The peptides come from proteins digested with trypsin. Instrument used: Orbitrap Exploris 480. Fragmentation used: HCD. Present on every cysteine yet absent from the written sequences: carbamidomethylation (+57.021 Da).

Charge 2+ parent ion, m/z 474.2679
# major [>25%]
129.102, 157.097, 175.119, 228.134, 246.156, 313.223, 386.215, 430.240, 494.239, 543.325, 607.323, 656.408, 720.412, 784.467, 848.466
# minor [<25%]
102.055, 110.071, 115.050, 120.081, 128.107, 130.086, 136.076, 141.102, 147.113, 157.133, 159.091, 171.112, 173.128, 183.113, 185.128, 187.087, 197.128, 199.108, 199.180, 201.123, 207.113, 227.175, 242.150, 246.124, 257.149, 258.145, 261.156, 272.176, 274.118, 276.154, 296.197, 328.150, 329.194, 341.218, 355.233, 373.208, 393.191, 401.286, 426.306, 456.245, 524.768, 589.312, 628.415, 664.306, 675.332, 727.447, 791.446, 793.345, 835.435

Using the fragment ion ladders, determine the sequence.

A neutral mass of 946.521 Da follows from the precursor at m/z 474.2679 with charge 2+.

The y series is read from the C-terminus and starts from water plus a proton (19.018):
y1 175.119: +156.101 = R
y3 393.191: +218.072 = perhaps A + M(+15.99), or M + S (order unknown)
y4 494.239: +101.048 = T
y5 607.323: +113.084 = L/I
y6 720.412: +113.089 = L/I
y7 791.446: +71.034 = A
y8 848.466: +57.020 = G
MH+ exceeds the last y ion by 99.06, corresponding to V

For the b series, read from the N-terminus and start from a proton (1.007):
b 157.097: +156.090 = perhaps R, or G + V (order unknown)
b 228.134: +71.037 = A
b 341.218: +113.084 = L/I

Sequence with mass gaps: VGALLT{218.072}R. L is written for L/I.

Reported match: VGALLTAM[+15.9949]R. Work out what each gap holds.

218.072: AM[+15.9949], 218.073 by calculation
Whole peptide: calculated 946.527 Da, measured 946.521.

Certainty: high, 90%
Peak assignments: 129.102 a2; 157.097 b2; 157.133 AL-CO internal; 175.119 y1; 185.128 AL internal; 199.180 LL-CO internal; 227.175 LL internal; 228.134 b3; 242.150 GAL internal; 313.223 a4; 329.194 y3-CH4SO; 341.218 b4; 355.233 GALL internal; 393.191 y3; 430.240 y4-CH4SO; 494.239 y4; 543.325 y5-CH4SO; 589.312 y5-H2O; 607.323 y5; 656.408 y6-CH4SO; 720.412 y6; 727.447 y7-CH4SO; 784.467 y8-CH4SO; 791.446 y7; 848.466 y8